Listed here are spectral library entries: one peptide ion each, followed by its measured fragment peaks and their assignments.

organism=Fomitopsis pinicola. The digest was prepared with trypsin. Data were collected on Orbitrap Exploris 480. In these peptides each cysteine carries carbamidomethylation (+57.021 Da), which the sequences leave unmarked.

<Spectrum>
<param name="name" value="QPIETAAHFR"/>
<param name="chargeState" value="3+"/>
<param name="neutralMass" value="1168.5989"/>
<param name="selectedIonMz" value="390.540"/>
<mz_array>120.081 129.103 130.087 136.076 147.113 149.023 158.964 167.034 174.419 175.119 181.098 183.114 208.108 209.093 215.138 226.534 226.566 230.126 233.165 265.646 272.947 274.189 294.967 295.870 295.922 296.885 296.965 308.979 313.936 322.187 351.690 384.538 407.207 459.249 501.253 517.271 518.276 530.284 551.287 601.318 622.315 702.372 831.437 832.426</mz_array>
<intensity_array>0.078 0.026 0.013 0.014 0.026 1.000 0.011 0.188 0.011 0.043 0.028 0.013 0.011 0.031 0.012 0.065 0.078 0.045 0.037 0.018 0.013 0.038 0.014 0.018 0.023 0.020 0.027 0.020 0.049 0.036 0.016 0.012 0.017 0.030 0.012 0.028 0.030 0.040 0.010 0.018 0.011 0.026 0.011 0.011</intensity_array>
<label>"imm F" "" "" "" "" "" "" "" "" "y1" "" "" "b2-H2O" "b2-NH3" "" "" "" "y3++" "" "y4++" "" "" "" "" "" "" "" "" "" "y2" "y6++" "p-H2O+++" "y7-H2O++" "y3" "" "" "" "y4" "b5-H2O" "y5" "b6-H2O" "y6" "" ""</label>
</Spectrum>
Posterior probability: 0.99